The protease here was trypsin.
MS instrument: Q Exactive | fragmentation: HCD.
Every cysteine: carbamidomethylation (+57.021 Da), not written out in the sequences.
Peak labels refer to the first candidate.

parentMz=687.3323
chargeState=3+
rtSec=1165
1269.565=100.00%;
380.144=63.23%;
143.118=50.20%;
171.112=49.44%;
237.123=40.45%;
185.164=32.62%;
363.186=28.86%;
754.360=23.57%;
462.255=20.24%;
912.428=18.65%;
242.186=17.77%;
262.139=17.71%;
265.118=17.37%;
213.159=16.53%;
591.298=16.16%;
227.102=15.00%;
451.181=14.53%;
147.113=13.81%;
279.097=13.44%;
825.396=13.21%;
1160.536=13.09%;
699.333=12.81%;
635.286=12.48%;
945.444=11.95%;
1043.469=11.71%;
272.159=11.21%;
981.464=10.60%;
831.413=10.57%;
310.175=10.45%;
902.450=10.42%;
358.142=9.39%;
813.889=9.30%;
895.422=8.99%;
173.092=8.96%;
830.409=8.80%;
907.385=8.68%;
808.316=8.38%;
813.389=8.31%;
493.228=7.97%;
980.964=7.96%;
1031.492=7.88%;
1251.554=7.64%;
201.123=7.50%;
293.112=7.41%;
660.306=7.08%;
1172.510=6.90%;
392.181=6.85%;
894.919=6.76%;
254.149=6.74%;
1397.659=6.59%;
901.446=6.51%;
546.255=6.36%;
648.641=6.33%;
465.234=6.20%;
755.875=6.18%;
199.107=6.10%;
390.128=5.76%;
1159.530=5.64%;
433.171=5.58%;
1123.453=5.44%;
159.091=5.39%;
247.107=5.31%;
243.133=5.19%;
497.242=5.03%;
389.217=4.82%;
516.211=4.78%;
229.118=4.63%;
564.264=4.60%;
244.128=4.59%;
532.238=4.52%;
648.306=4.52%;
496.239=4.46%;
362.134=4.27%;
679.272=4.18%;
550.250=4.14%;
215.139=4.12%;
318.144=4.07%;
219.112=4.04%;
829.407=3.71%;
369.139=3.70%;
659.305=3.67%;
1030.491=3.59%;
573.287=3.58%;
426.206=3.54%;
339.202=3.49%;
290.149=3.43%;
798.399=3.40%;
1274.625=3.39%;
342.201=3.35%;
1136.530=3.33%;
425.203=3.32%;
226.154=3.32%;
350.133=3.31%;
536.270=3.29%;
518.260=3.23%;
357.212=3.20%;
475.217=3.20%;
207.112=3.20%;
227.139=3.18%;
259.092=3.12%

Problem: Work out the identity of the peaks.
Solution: 147.113 y1 | 262.139 y2 | 363.186 y3 | 462.255 y4 | 591.298 y5 | 754.360 y6 | 825.396 y7 | 912.428 y8 | 1043.469 y9 | 1172.510 y10 | 1269.565 y11 | 635.286 y11^2+ | 1397.659 y12 | 699.333 y12^2+ | 755.875 y13^2+ | 813.389 y14^2+ | 894.919 y15^2+ | 945.444 y16^2+ | 980.964 y17^2+ | 171.112 b2 | 272.159 b3 | 550.250 b5 | 244.128 y2-H2O | 173.092 y3-H2O^2+ | 573.287 y5-H2O | 1251.554 y11-H2O | 254.149 b3-H2O | 532.238 b5-H2O | 143.118 a2 | 1030.491 p^2+ | 199.107 internal PE-CO | 201.123 internal VT | 226.154 internal KP | 227.102 internal PE | 229.118 internal DL | 237.123 internal TY-CO | 242.186 internal LK | 247.107 internal TY-H2O | 265.118 internal TY | 279.097 internal YD | 293.112 internal YE | 357.212 internal DLK | 358.142 internal PEM | 362.134 internal TYD-H2O | 380.144 internal TYD | 392.181 internal YDL | 451.181 internal ATYD | 493.228 internal TYDL | 516.211 internal PEMSA | 679.272 internal PEMSAY | 813.889 y14^2+ 13C | 895.422 y15^2+ 13C | 981.464 y17^2+ 13C

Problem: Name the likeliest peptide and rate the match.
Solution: VATYDLKPEMSAYEVTDK (near certain, 99%)
Probably co-isolated: VLEEAGLYADYK (2+, m/z 685.84): 213.159 b2 | 310.175 y2 | 342.201 b3 | 425.203 y3 | 496.239 y4 | 659.305 y5 | 829.407 y7